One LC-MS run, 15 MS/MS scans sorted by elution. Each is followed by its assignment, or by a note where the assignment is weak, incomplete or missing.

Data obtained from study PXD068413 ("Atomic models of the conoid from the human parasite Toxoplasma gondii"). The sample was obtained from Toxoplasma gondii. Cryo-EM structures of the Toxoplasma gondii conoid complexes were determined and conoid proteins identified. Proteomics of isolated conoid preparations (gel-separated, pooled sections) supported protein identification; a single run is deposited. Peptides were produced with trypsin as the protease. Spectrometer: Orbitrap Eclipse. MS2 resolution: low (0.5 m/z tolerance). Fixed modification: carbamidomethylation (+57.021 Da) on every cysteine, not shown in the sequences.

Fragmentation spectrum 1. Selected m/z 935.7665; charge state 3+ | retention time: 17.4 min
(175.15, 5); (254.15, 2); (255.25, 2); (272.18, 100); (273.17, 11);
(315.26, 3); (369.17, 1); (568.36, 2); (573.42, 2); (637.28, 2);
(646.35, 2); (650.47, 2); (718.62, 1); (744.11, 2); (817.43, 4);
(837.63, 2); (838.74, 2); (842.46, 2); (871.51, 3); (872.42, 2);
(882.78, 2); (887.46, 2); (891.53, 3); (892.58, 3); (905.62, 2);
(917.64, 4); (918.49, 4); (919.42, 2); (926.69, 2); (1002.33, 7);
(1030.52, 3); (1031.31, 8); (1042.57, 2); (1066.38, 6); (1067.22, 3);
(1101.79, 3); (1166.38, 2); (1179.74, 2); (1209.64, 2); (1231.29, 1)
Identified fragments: 1002.33 = y(19)++, 1066.38 = y(21)++, 175.15 = y(1), 817.43 = y(7)-NH3, 1030.52 = y(20)++, 1101.79 = y(22)++, 905.62 = y(8), 882.78 = y(16)++
Best match: GEASEEAAGPAASLQGQAHHAHEGAQHR via the M+1 peak
Posterior probability: 95%
PTMs: none; Calculated monoisotopic mass: 2803.2771 Da; Cleavages seen: 7 of 27

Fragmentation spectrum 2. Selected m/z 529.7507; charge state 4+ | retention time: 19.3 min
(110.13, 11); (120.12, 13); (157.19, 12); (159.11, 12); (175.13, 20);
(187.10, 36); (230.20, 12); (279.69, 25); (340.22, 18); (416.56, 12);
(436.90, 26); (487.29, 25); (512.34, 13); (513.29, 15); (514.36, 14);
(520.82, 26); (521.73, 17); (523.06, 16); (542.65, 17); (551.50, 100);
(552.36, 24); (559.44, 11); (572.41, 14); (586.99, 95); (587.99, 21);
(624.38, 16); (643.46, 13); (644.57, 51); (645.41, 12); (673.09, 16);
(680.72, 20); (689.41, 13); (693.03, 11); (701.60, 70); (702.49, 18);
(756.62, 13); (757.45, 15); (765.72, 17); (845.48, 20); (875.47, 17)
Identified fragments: 551.50 = y(11)++, 701.60 = b(13)++, 175.13 = y(1), 513.29 = b(6)-NH3, 572.41 = y(6) or b(11)++, 512.34 = b(6)-H2O, 643.46 = y(7), 120.12 = immonium F, 157.19 = y(1)-H2O, 230.20 = a(2), 110.13 = immonium H
Best match: RTSAGGAEFHEEEAAAPTAGR via the M+1 peak
Posterior probability: 35%

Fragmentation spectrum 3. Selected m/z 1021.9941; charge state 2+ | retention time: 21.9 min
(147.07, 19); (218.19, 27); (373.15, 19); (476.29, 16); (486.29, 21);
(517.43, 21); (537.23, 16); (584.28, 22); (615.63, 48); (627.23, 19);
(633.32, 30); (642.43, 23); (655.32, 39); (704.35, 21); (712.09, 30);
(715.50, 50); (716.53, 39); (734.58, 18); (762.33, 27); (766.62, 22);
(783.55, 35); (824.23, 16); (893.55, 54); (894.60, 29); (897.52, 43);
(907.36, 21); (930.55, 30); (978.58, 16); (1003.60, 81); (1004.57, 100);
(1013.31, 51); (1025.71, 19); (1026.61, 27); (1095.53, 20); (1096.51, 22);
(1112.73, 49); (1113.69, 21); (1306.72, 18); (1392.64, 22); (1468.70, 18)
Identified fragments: 1112.73 = b(9), 897.52 = b(7), 655.32 = b(5), 783.55 = b(6), 930.55 = y(8), 218.19 = y(2), 1113.69 = b(9) isotope, 704.35 = y(6), 1095.53 = b(9)-NH3, 147.07 = y(1), 1025.71 = b(8), 734.58 = b(12)++, 476.29 = y(4)
Best match: RQQELQNQSPEEVEEAK via the M+1 peak
Posterior probability: 98%
PTMs: none; Calculated monoisotopic mass: 2040.9712 Da; Cleavages seen: 10 of 16

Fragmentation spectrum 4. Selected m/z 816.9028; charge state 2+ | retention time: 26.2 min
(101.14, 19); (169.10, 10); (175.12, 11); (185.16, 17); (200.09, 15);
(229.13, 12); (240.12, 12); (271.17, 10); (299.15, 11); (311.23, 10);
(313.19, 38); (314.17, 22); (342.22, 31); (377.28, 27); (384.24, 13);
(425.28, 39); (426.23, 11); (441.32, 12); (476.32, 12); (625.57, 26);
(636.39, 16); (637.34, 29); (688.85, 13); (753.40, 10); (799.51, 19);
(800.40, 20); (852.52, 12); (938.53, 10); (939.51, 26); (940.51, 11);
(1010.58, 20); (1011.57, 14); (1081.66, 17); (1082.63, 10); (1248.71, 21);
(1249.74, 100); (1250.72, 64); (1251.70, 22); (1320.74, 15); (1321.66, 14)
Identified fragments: 1249.74 = y(12), 1250.72 = y(12) isotope, 425.28 = y(3), 313.19 = b(3), 637.34 = y(5), 625.57 = y(12)++, 939.51 = y(8), 1010.58 = y(9), 185.16 = b(2), 1081.66 = y(10), 1320.74 = y(13), 1321.66 = y(13) isotope, 1011.57 = y(9) isotope, 384.24 = b(4), 852.52 = y(7), 426.23 = y(3) isotope, 940.51 = y(8) isotope, 175.12 = y(1), 1082.63 = y(10) isotope
Best match: IAQAPAAASSQPN[+0.9840]YSR
Posterior probability: 95%
PTMs: deamidation on N13; Calculated monoisotopic mass: 1631.7903 Da; Cleavages seen: 10 of 15

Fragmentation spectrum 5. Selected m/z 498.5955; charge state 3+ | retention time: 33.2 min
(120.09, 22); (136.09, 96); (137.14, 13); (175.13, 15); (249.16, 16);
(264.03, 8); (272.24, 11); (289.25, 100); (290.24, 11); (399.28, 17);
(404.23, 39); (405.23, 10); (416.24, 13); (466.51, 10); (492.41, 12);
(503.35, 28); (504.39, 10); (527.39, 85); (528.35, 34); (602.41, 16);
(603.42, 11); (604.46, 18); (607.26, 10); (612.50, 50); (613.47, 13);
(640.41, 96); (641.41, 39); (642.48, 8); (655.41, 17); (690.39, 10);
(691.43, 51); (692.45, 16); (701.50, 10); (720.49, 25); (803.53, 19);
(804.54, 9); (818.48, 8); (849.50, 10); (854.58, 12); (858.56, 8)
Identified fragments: 289.25 = y(2), 640.41 = b(5), 136.09 = immonium Y, 527.39 = b(4), 691.43 = y(6), 612.50 = a(5) or y(10)++, 641.41 = b(5) isotope, 404.23 = y(3), 528.35 = b(4) isotope, 503.35 = y(4), 803.53 = b(6), 604.46 = y(5), 399.28 = b(3), 692.45 = y(6) isotope, 175.13 = y(1), 854.58 = y(7), 272.24 = y(2)-NH3, 405.23 = y(3) isotope, 504.39 = y(4) isotope, 804.54 = b(6) isotope
Best match: RLEQLYSTVN[+0.9840]NR
Posterior probability: 95%
PTMs: deamidation on N10; Calculated monoisotopic mass: 1492.7634 Da; Cleavages seen: 9 of 11

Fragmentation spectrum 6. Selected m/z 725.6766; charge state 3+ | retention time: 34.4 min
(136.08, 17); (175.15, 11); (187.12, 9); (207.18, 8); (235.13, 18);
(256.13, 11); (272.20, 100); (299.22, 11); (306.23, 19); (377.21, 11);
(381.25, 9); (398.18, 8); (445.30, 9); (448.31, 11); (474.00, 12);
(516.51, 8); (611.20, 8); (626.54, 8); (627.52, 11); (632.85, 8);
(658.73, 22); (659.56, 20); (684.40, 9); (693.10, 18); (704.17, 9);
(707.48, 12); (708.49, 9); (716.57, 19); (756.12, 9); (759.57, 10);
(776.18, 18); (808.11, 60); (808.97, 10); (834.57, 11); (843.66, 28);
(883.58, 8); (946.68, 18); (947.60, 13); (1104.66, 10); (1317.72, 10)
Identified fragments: 272.20 = b(6)-H2O++, 808.11 = y(14)++, 843.66 = y(15)++, 658.73 = y(11)++, 306.23 = b(3), 235.13 = b(2), 136.08 = immonium Y, 377.21 = b(4), 834.57 = y(15)-H2O++, 175.15 = y(1), 1104.66 = y(9), 759.57 = y(13)++, 207.18 = a(2)
Best match: YAAALAPSNPN[+0.9840]TM[+15.9949]HTVQSER
Posterior probability: 50%
Runners-up: YAAALAPSN[+0.9840]PNTM[+15.9949]HTVQSER [30%]; YAAALAPSNPNTM[+15.9949]HTVQ[+0.9840]SER [5%]
Localization is not certain.

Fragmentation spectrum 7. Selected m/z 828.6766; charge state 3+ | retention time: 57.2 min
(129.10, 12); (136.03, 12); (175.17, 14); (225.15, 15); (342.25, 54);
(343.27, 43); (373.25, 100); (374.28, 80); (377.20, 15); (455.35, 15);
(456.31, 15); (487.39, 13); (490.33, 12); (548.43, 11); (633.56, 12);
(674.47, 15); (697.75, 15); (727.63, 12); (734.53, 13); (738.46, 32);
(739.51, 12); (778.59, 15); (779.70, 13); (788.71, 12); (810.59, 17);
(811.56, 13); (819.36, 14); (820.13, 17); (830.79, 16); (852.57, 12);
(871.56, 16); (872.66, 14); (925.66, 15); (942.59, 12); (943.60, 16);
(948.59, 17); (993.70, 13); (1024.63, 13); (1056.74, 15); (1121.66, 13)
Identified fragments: 738.46 = y(6), 377.20 = b(3), 175.17 = y(1), 490.33 = b(4), 852.57 = y(7), 739.51 = y(6) isotope, 727.63 = b(13)-H2O++, 136.03 = immonium Y
Best match: SCEILDSGGYQCTCNPGYVM[+15.9949]R via the M+1 peak
Posterior probability: 60%

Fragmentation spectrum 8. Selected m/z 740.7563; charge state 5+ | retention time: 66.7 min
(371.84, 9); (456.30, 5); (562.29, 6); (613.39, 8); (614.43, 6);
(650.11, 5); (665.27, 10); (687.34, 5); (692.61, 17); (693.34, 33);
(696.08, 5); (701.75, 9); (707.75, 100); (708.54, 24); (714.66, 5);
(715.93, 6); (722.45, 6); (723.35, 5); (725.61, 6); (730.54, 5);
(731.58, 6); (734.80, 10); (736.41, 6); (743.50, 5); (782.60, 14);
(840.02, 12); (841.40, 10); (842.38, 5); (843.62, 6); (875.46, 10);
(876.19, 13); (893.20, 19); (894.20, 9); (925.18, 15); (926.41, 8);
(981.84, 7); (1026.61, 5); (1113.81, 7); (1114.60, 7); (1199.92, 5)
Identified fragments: 925.18 = y(18)++, 782.60 = y(15)++, 840.02 = y(16)++, 875.46 = y(17)++, 841.40 = b(8), 371.84 = b(7)++, 701.75 = b(15)++, 613.39 = b(6), 981.84 = y(19)++, 1199.92 = y(23)++, 1026.61 = y(9), 842.38 = b(8) isotope
Best match: RGTVAQEVSSSGAATAYTLVADGGAQHSPQSM[+15.9949]ASFSR via the M+1 peak
Posterior probability: 90%
PTMs: oxidation on M32; Calculated monoisotopic mass: 3697.7391 Da; Cleavages seen: 11 of 36

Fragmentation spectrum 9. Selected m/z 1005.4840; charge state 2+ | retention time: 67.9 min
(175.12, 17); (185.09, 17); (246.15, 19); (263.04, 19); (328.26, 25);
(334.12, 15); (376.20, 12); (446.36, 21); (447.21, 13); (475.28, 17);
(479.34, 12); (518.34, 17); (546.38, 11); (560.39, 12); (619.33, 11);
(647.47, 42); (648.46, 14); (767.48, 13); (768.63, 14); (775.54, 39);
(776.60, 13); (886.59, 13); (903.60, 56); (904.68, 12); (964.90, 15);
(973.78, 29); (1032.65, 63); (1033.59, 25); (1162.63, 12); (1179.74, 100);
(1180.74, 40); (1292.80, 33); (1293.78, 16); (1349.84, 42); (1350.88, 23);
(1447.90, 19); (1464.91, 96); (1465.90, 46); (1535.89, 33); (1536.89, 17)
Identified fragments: 1179.74 = y(10), 1464.91 = y(13), 1032.65 = y(9), 903.60 = y(8), 1465.90 = y(13) isotope, 647.47 = y(6), 1349.84 = y(12), 1180.74 = y(10) isotope, 775.54 = y(7), 1535.89 = y(14), 1292.80 = y(11), 328.26 = b(3), 1033.59 = y(9) isotope, 1350.88 = y(12) isotope, 446.36 = y(4), 1447.90 = y(13)-NH3, 246.15 = y(2), 475.28 = b(4), 175.12 = y(1), 1536.89 = y(14) isotope, 518.34 = a(5), 1293.78 = y(11) isotope, 768.63 = y(14)++, 648.46 = y(6) isotope, 776.60 = y(7) isotope, 886.59 = y(8)-NH3, 1162.63 = y(10)-NH3, 560.39 = y(5), 904.68 = y(8) isotope, 546.38 = b(5)
Best match: VLDM[+15.9949]AN[+0.9840]GLFEQQSNSLAR
Posterior probability: 95%
PTMs: oxidation on M4 and deamidation on N6; Calculated monoisotopic mass: 2008.9524 Da; Cleavages seen: 14 of 17

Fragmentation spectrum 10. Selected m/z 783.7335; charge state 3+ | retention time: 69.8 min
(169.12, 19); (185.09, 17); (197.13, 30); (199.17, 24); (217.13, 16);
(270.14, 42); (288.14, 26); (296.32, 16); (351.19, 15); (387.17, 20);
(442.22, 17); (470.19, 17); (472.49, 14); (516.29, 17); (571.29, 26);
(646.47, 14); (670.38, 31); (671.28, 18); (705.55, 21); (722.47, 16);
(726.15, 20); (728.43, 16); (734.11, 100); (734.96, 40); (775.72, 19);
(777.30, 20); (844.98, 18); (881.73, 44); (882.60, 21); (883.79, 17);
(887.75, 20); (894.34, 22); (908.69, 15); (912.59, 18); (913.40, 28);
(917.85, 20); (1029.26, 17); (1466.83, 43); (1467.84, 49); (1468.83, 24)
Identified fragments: 734.11 = y(13)++, 881.73 = y(16)++, 1466.83 = y(13), 270.14 = b(3)-H2O, 288.14 = b(3), 199.17 = b(2)-H2O, 387.17 = b(4), 516.29 = b(5), 722.47 = y(6), 217.13 = b(2), 908.69 = y(8) or y(17)-NH3++
Best match: DTAVEAPVVPYGLQSVAAMHHR via the M+1 peak
Posterior probability: 90%
PTMs: none; Calculated monoisotopic mass: 2347.1743 Da; Cleavages seen: 7 of 21

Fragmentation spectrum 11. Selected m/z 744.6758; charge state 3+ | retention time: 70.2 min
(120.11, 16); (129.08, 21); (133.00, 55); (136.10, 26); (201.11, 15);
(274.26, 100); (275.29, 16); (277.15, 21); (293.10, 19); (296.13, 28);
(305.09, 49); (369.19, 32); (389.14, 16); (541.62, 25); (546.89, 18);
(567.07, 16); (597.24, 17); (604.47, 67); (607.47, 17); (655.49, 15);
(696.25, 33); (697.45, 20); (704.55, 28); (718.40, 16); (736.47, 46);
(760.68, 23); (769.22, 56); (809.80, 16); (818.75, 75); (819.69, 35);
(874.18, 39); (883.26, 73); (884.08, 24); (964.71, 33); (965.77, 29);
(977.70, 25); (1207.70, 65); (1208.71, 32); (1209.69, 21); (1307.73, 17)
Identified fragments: 274.26 = y(2), 818.75 = y(14)++, 883.26 = y(15)++, 604.47 = y(10)++, 1207.70 = y(10), 769.22 = y(13)++, 305.09 = b(3), 736.47 = y(6), 874.18 = y(15)-H2O++, 696.25 = b(6), 964.71 = y(16)++, 1208.71 = y(10) isotope, 704.55 = y(12)++, 136.10 = immonium Y, 977.70 = y(8), 277.15 = a(3), 546.89 = y(9)++, 597.24 = b(5), 607.47 = y(5), 120.11 = immonium F, 718.40 = y(6)-H2O, 389.14 = y(3)
Best match: SGCYEVETVN[+0.9840]DLKEFADVR
Posterior probability: 98%
PTMs: deamidation on N10; Calculated monoisotopic mass: 2231.0052 Da; Cleavages seen: 12 of 18

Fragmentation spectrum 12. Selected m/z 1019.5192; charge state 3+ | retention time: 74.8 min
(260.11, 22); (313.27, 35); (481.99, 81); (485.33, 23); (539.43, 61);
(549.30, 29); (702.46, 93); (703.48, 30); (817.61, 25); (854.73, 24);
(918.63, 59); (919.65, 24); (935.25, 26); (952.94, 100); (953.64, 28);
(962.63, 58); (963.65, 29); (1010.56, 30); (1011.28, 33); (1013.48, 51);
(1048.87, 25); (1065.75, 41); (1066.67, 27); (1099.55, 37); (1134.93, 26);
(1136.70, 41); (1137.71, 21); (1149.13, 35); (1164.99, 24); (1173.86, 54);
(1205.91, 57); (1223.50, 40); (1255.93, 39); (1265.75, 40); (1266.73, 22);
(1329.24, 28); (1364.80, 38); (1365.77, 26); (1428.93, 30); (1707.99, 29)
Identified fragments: 952.94 = y(30)+++, 481.99 = y(9)++, 539.43 = y(10)++, 962.63 = y(9), 1173.86 = b(26)++, 1099.55 = y(23)++, 963.65 = y(9) isotope, 1707.99 = b(19), 935.25 = y(19)++, 1134.93 = y(24)++, 1048.87 = y(22)++, 854.73 = b(19)++, 1164.99 = b(26)-H2O++
Best match: SLPSSDNSATAGVAGSFGTATVDPGVALRPPR via the M+1 peak
Posterior probability: 40%
Runners-up: SLPSSDN[+0.9840]SATAGVAGSFGTATVDPGVALRPPR [10%]
Either deamidation, or the instrument picked a heavier isotope.

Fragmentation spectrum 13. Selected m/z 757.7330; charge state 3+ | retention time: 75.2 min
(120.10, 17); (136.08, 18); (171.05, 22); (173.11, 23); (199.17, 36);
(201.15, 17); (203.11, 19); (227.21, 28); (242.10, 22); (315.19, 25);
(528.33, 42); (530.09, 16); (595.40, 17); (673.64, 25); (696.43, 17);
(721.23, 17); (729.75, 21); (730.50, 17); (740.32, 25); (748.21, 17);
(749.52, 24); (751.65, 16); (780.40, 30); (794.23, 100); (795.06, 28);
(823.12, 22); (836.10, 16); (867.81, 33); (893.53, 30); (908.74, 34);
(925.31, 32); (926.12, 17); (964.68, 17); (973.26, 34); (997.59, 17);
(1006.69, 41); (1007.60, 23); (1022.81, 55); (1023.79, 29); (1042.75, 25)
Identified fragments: 1022.81 = y(20)++, 199.17 = a(2), 973.26 = y(19)++, 908.74 = y(18)++, 925.31 = b(8) or b(18)-H2O++, 227.21 = b(2), 673.64 = y(14)++, 315.19 = y(3)-H2O, 823.12 = y(16)++, 729.75 = y(15)++, 751.65 = prec-H2O+++
Best match: LIVEGNWISGAAVGDRIDAGEK via the M+1 peak
Posterior probability: 65%

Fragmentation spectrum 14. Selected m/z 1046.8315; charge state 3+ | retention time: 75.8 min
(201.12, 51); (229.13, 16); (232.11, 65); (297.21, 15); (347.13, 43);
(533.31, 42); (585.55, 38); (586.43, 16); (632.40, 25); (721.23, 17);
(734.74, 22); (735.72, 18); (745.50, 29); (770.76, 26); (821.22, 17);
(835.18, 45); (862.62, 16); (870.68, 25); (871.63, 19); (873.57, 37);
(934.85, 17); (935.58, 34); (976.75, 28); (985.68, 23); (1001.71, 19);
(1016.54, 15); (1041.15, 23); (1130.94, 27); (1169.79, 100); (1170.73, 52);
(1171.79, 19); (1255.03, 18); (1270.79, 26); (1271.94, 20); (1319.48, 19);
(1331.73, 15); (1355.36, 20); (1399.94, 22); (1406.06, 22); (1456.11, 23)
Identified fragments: 1169.79 = y(11), 232.11 = y(2), 1170.73 = y(11) isotope, 201.12 = a(2), 835.18 = b(14)++, 347.13 = y(3), 533.31 = y(5), 585.55 = y(11)++, 873.57 = y(8), 745.50 = y(7), 976.75 = b(17)-H2O++, 1130.94 = y(20)++, 770.76 = b(13)++, 1270.79 = y(12), 632.40 = y(6), 870.68 = b(15)++, 985.68 = b(17)++, 1456.11 = y(26)++, 1041.15 = prec-H2O+++, 1399.94 = y(13), 1271.94 = y(12) isotope, 1319.48 = y(23)++, 1001.71 = y(9), 1255.03 = y(22)++, 934.85 = b(16)++, 229.13 = b(2), 1331.73 = b(11), 1016.54 = b(9)
Best match: DLTTAETFHWEHAEAETPAQQIVSVN[+0.9840]GR
Posterior probability: 99%
PTMs: deamidation on N26; Calculated monoisotopic mass: 3137.4690 Da; Cleavages seen: 18 of 27

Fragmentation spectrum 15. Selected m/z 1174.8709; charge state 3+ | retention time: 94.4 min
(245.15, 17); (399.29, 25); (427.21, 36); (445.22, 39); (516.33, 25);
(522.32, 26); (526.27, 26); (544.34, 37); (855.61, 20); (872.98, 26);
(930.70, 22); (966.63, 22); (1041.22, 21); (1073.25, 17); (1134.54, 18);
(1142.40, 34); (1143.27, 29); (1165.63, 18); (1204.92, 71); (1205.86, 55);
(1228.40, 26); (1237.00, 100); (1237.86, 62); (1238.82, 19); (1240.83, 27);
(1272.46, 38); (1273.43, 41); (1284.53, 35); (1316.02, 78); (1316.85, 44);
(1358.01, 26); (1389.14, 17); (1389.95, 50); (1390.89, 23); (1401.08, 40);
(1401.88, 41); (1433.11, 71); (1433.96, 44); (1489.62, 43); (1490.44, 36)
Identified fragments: 1237.00 = y(21)++, 1316.02 = y(23)++, 1433.11 = y(25)++, 1389.95 = y(24)++, 1489.62 = y(26)++, 445.22 = b(4), 1272.46 = y(22)++, 544.34 = b(5), 427.21 = b(4)-H2O, 1228.40 = y(21)-H2O++ or y(21)-NH3++, 526.27 = b(5)-H2O, 522.32 = y(4), 855.61 = y(7), 1073.25 = y(18)++
Best match: EAEDVLSFSAPTEAIN[+0.9840]EYEVAREDAFDEM[+15.9949]VK via the M+1 peak
Posterior probability: 70%
Runners-up: EAEDVLSFSAPTEAINEYEVAREDAFDEM[+15.9949]VK via the M+2 peak [20%]
Either deamidation, or the instrument picked a heavier isotope.